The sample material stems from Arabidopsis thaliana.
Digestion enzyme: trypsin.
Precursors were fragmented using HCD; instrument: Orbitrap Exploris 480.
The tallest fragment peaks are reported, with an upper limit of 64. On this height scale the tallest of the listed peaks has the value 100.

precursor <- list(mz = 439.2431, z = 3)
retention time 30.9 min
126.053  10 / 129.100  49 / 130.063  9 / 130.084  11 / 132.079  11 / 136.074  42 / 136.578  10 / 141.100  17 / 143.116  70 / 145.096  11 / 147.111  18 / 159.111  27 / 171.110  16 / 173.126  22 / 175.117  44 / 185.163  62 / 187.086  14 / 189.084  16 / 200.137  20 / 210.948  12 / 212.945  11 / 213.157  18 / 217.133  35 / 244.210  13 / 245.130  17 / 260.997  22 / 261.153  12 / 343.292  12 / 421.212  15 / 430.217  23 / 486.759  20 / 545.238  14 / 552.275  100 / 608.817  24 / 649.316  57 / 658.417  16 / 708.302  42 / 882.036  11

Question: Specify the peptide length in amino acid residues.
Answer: Peptide length = 11 residues.

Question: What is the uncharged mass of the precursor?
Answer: M = (m/z − 1.00728) × 3 = 1314.707 Da.

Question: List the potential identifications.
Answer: VIMLAQEEARR
Confidence in the match: very high, 99%

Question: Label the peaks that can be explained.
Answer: 175.117 is y1 | 430.217 is y7^2 | 486.759 is y8^2 | 552.275 is y9^2 | 608.817 is y10^2 | 213.157 is b2 | 421.212 is y7-H2O^2 | 185.163 is a2

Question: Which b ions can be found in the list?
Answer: b2.